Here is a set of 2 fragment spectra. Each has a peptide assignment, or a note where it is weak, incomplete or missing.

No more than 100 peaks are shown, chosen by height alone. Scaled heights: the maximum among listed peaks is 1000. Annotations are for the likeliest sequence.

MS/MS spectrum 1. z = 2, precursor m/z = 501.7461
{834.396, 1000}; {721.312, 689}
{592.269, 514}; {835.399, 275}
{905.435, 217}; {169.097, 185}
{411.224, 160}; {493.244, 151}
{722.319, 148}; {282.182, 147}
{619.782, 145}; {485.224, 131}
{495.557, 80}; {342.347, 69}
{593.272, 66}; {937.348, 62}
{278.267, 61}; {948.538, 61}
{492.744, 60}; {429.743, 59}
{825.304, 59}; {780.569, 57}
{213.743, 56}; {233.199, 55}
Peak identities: 169.097 b2; 282.182 b3; 411.224 b4; 492.744 parent-H2O²⁺; 592.269 y5; 593.272 y5 M+1; 721.312 y6; 722.319 y6 M+1; 834.396 y7; 835.399 y7 M+1; 905.435 y8
Candidate: PAIESSNER - very high, 99%

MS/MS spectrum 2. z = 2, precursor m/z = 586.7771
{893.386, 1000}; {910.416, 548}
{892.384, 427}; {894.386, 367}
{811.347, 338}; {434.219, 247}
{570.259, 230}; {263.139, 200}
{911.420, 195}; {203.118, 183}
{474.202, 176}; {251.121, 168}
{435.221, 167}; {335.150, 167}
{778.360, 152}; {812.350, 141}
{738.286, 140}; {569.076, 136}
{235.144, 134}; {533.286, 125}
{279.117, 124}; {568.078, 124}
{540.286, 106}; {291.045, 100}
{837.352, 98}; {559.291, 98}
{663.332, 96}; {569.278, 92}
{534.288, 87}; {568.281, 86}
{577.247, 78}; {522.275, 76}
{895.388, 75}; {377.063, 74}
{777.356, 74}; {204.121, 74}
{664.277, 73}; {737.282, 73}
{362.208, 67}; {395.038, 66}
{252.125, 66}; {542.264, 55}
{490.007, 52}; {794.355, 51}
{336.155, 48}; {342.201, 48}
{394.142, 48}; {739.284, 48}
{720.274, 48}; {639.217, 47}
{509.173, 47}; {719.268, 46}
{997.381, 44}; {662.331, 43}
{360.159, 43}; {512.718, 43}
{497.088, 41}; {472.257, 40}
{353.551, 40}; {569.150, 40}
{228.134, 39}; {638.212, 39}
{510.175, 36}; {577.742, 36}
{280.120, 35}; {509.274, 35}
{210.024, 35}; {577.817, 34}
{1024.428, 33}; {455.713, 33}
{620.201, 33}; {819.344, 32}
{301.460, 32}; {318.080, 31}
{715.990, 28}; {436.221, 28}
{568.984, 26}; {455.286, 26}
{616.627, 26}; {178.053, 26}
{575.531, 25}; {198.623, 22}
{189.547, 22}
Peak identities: 235.144 a2; 263.139 b2; 362.208 b3; 455.713 y8²⁺; 509.274 b4; 664.277 y6; 811.347 y7; 812.350 y7 M+1; 893.386 y8-NH3; 894.386 y8-NH3 M+1; 895.388 y8-NH3 M+2; 910.416 y8; 911.420 y8 M+1
Candidate: VYVFDDEASK - low, 55%; or none of these - low, 45%

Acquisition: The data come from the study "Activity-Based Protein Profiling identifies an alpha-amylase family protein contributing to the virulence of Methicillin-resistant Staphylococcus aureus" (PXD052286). Species of origin: Staphylococcus aureus. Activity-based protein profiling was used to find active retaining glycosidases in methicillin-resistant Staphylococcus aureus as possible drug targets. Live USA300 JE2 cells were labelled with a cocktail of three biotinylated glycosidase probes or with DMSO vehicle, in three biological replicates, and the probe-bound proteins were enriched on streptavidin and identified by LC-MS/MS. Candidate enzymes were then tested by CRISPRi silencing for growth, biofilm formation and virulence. Proteolysis: trypsin. The instrument was LTQ Orbitrap, and the fragmentation method was CID.